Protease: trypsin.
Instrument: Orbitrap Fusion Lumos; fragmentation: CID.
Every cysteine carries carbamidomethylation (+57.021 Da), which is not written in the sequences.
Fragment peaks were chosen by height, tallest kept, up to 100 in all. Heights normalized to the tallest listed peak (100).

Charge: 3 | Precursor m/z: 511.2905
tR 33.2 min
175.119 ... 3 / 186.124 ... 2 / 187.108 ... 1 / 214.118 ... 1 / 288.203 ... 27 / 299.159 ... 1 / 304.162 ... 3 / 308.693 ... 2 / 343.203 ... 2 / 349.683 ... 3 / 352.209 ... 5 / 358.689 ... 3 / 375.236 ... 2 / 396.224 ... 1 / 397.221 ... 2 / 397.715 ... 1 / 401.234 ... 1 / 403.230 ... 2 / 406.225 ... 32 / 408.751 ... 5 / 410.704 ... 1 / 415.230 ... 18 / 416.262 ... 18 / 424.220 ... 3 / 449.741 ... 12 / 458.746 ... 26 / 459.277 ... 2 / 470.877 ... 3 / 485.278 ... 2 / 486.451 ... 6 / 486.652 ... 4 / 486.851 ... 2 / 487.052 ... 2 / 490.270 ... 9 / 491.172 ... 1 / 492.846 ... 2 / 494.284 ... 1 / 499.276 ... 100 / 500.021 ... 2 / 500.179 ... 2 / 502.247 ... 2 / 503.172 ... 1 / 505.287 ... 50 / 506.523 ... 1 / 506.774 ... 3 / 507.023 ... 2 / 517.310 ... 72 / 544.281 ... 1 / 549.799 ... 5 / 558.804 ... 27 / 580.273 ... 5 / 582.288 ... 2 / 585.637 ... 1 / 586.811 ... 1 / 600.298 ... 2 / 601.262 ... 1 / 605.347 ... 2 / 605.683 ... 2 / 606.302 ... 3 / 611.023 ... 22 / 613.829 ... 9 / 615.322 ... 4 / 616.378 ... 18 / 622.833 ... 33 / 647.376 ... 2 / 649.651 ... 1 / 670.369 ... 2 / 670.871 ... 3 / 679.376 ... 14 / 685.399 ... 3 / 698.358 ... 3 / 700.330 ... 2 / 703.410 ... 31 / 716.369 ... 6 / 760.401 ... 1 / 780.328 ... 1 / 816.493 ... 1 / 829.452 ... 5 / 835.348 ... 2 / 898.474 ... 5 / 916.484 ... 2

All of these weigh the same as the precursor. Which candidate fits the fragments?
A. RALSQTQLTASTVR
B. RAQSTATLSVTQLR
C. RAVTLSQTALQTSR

Answer: B

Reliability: 99%
Fragment ions: 175.119: y1, 187.108: int SV, 288.203: y2, 299.159: b6-18^2, 308.693: y5^2, 343.203: y6-18^2, 349.683: b7-18^2, 352.209: y6^2, 358.689: b7^2, 406.225: b8-18^2, 408.751: y7^2, 415.230: b8^2, 416.262: y3, 449.741: b9-18^2, 458.746: b9^2, 459.277: y8^2, 499.276: b10-18^2, 505.287: precursor-18^3, 517.310: y4, 544.281: b5, 549.799: b11-18^2, 558.804: b11^2, 613.829: b12-18^2, 615.322: b6, 616.378: y5, 622.833: b12^2, 670.369: b13-18^2, 670.871: b13-18^2 isotope, 679.376: b13^2, 685.399: y6-18, 698.358: b7-18, 703.410: y6, 716.369: b7, 816.493: y7, 829.452: b8, 898.474: b9-18, 916.484: b9